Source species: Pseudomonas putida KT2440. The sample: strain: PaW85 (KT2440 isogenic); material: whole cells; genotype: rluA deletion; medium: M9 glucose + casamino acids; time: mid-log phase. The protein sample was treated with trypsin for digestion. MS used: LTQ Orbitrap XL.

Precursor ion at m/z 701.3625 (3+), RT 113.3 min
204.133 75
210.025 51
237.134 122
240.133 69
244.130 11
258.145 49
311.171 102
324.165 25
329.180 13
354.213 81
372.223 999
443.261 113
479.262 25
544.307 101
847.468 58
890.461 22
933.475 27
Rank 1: VHSPSAEVQGHGNPILQFGK
Certainty: tentative
Peak assignments:
204.133 75 y(2)
210.025 51 none
237.134 122 b(2)
240.133 69 y(4)++
244.130 11 none
258.145 49 none
311.171 102 none
324.165 25 b(3)
329.180 13 none
354.213 81 none
372.223 999 none
443.261 113 none
479.262 25 y(4)
544.307 101 none
847.468 58 none
890.461 22 none
933.475 27 y(18)++